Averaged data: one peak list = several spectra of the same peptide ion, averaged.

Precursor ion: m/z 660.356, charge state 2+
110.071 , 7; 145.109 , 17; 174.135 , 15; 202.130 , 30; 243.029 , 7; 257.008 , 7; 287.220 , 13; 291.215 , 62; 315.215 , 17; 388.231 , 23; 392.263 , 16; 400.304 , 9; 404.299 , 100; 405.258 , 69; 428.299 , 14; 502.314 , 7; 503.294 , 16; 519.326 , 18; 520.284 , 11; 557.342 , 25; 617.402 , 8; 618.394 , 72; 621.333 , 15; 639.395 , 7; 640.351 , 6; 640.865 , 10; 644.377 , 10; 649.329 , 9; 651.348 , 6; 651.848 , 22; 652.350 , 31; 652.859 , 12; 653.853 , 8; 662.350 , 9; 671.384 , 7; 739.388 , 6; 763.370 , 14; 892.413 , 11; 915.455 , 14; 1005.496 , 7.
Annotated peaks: y(1) = 291.215, y(2) = 405.258, y(3) = 520.284, y(4) = 649.329, y(5) = 763.370, y(6) = 892.413, y(7) = 1005.496, b(1) = 202.130, b(2) = 315.215, b(3) = 428.299, b(4) = 557.342, b(5) = 671.384, b(7) = 915.455, y(2)-17 = 388.231, a(1) = 174.135, a(2) = 287.220, a(3) = 400.304, precursor-18^2+ = 651.348, precursor-17^2+ = 651.848, cleaved tag = 145.109, precursor-17^2+ iso1 = 652.350, precursor-17^2+ iso2 = 652.859
Peptide matches:
  (itraq4)-GILENEDNK(itraq4): firm, 99%
Order taken from the database: none

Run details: The sample material stems from Plasmodium falciparum. Fragmentation mode: HCD.